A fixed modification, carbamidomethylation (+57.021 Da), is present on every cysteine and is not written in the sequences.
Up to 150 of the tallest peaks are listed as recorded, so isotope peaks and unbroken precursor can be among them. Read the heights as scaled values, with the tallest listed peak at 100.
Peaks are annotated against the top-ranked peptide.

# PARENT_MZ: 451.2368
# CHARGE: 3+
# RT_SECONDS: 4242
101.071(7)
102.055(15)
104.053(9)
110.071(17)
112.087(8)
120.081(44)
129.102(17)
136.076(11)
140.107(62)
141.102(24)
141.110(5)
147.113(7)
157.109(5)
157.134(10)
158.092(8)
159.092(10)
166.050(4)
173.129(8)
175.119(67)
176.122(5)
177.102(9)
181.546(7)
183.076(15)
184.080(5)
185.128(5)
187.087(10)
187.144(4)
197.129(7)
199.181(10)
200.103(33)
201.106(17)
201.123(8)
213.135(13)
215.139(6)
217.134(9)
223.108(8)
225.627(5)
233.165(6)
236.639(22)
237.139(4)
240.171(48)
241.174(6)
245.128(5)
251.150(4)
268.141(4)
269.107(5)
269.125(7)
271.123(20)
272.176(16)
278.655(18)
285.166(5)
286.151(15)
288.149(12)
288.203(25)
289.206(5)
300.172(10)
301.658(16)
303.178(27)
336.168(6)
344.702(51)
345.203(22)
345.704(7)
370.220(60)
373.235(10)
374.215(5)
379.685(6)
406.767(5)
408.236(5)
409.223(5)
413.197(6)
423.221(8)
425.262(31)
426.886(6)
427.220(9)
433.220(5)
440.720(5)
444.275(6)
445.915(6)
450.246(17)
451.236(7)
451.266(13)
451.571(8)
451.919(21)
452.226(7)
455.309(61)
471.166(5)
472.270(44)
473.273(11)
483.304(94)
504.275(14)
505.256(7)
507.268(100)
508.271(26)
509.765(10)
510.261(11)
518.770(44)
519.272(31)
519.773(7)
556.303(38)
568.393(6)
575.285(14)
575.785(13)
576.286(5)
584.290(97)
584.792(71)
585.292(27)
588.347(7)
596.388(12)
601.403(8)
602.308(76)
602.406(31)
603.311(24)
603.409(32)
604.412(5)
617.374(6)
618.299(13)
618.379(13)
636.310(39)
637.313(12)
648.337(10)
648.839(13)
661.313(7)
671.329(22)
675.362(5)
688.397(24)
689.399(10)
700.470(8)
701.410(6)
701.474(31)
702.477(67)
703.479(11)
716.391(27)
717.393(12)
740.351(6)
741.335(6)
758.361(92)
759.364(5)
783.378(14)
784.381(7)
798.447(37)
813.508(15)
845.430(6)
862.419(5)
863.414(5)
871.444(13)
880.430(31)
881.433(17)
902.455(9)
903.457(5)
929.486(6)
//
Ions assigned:
  175.119 y1 +R
  303.178 y2 +Q
  225.627 y3++ +F
  507.268 y4 +G
  636.310 y5 +E
  783.378 y6 +F
  880.430 y7 +P
  440.720 y7++
  518.770 y8++ +R
  584.290 y9++ +M
  472.270 b3 +K(prop)MR
  236.639 b3++
  285.166 b4++ +P
  716.391 b5 +F
  845.430 b6 +E
  423.221 b6++
  902.455 b7 +G
  157.109 y1-H2O
  158.092 y1-NH3
  286.151 y2-NH3
  433.220 y3-NH3
  618.299 y5-H2O
  862.419 y7-H2O
  509.765 y8-H2O++
  510.261 y8-NH3++
  575.285 y9-H2O++
  157.134 a1
  444.275 a3
  688.397 a5
  451.236 parent+++
  101.071 imm. Q
  102.055 imm. E
  104.053 imm. M
  112.087 imm. R-NH3
  120.081 imm. F
  176.122 y1 13C
  237.139 b3++ 13C
  451.571 parent+++ 13C
  473.273 b3 13C
  508.271 y4 13C
  519.272 y8++ 13C
  519.773 y8++ 13C2
  575.785 y9-H2O++ 13C
  576.286 y9-H2O++ 13C2
  584.792 y9++ 13C
  585.292 y9++ 13C2
  637.313 y5 13C
  689.399 a5 13C
  717.393 b5 13C
  784.381 y6 13C
  881.433 y7 13C
  903.457 b7 13C
Candidate: K(prop)MRPFEGFQR
Estimated probability: 80%
Alternatives: (prop)-KMRPFEGFQR 10%
The site of the modification is ambiguous.
Protein: Heterogeneous nuclear ribonucleoprotein U-like protein 1 (HNRNPUL1, Q9BUJ2); Precursor neutral mass: 1350.689 Da

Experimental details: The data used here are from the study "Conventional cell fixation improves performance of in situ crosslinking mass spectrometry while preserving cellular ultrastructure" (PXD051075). Species in the dataset: Escherichia coli and Homo sapiens. Sample details: strain: A549; material: cells; treatment: 4% formaldehyde fixation; dose: 1 mM labeling reagent; time: 30 min labeling; medium: Ham's F-12K with 10% FBS. Proteins were subjected to digestion with trypsin. Instrument used: Orbitrap Eclipse. Fragmentation used: HCD.